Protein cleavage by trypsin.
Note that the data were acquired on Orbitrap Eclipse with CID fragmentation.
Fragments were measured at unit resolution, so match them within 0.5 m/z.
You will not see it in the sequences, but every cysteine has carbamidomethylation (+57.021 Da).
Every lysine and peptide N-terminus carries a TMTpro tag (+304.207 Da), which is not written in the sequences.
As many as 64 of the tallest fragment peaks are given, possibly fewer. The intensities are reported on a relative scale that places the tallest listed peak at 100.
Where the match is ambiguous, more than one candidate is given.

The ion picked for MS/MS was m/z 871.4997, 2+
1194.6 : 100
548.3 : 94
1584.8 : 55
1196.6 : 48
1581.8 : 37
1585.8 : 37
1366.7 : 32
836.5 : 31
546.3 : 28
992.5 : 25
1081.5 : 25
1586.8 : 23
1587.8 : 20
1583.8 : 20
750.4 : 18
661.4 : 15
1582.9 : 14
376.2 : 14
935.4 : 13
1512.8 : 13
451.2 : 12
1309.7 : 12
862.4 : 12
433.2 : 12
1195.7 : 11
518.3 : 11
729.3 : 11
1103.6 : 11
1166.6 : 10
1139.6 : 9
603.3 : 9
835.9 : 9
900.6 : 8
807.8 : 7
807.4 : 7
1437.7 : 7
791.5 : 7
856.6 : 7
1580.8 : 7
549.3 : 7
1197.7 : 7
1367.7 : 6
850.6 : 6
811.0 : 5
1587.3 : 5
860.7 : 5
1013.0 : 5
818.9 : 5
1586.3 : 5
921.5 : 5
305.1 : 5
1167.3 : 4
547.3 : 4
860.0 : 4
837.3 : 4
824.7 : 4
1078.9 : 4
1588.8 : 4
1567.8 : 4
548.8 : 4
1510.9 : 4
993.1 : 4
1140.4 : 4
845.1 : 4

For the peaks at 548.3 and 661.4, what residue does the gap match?
Observed difference: 113.1. Matching residue: leucine or isoleucine (L/I). Residue mass: 113.1.

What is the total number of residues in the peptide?
12 amino acid residues.

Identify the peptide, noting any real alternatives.
AGIGFGGGCLPK (confidence 99%)

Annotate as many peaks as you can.
y1 451.2
y2 548.3
y3 661.4
y6 935.4
y7 992.5
y8 1139.6
y9 1196.6
y10 1309.7
y11 1366.7
b1 376.2
b2 433.2
b3 546.3
b4 603.3
b5 750.4
b6 807.4
b8 921.5
b9 1081.5
b10 1194.6
a3 518.3
a10 1166.6
p-H2O 2+ 862.4
b3 M+1 547.3
y8 M+1 1140.4
b10 M+1 1195.7
y9 M+1 1197.7
y11 M+1 1367.7

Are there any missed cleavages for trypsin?
No missed cleavages.

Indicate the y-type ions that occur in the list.
y1, y2, y3, y6, y7, y8, y9, y10 and y11.

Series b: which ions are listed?
b1, b2, b3, b4, b5, b6, b8, b9 and b10.